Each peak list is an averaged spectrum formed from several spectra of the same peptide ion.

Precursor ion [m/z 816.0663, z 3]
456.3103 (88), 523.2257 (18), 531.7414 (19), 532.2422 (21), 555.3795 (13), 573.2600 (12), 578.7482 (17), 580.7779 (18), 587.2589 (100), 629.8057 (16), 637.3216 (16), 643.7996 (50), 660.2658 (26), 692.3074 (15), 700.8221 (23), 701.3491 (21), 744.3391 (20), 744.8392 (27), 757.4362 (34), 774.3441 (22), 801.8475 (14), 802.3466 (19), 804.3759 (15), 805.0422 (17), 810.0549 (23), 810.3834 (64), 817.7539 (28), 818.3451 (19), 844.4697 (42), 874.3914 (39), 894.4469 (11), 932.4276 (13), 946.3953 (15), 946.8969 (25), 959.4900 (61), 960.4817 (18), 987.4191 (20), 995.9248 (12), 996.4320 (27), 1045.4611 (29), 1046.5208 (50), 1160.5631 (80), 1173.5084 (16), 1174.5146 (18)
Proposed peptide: TGHNSYLTGNQLNSDSSDVPIVK
Estimated confidence: 0.99
PTMs: none | Theoretical neutral mass: 2445.1772 Da | Backbone bonds with an ion: 11 of 22
Fragment matches: 456.3103 y4 | 523.2257 b10++ | 555.3795 y5 | 578.7482 b11-NH3++ | 580.7779 y11++ | 587.2589 b11++ | 637.3216 y12++ | 643.7996 b12++ | 660.2658 b6 | 692.3074 b13-NH3++ | 700.8221 b13++ | 701.3491 y13++ | 744.3391 b14++ | 744.8392 b14++ isotope | 757.4362 y7 | 801.8475 b15++ | 802.3466 b15++ isotope | 810.0549 p-H2O+++ | 810.3834 p-NH3+++ | 844.4697 y8 | 874.3914 b8 | 946.3953 b18++ | 946.8969 b18++ isotope | 959.4900 y9 | 960.4817 y9 isotope | 987.4191 b19-NH3++ | 995.9248 b19++ | 996.4320 b19++ isotope | 1045.4611 b10 | 1046.5208 y10 | 1160.5631 y11 | 1173.5084 b11 | 1174.5146 b11 isotope

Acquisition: Species of origin: Zea mays. Tandem mass spectra were obtained by CID.